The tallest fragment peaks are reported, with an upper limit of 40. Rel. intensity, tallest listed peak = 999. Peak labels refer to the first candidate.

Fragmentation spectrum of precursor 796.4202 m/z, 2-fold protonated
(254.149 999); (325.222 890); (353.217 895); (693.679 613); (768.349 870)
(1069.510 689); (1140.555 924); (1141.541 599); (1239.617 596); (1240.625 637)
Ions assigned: 768.349 y8 | 1069.510 y11 | 1140.555 y12 | 1239.617 y13 | 254.149 b3 | 353.217 b4 | 325.222 a4 | 1240.625 y13 iso1
First choice: VPGVVATTVGYTGGADK
Certainty: 90%
PTMs: none
Elemental formula: C70H114N18O24
Bond coverage: 5 of 16
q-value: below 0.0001
Protein match: peptide-methionine (S)-S-oxide reductase (CHLRE_08g380300v5, A0A2K3DI00)
Precursor neutral mass: 1590.826 Da
Order taken from the database: V1-G3, T7-V9, G10-K17

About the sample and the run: The sample was obtained from Chlamydomonas reinhardtii. Sample details: material: soluble secretome of mating gametes; extract: SDS-PAGE gel slice, tryptic digest. Enzyme: trypsin. Source instrument: Orbitrap Fusion.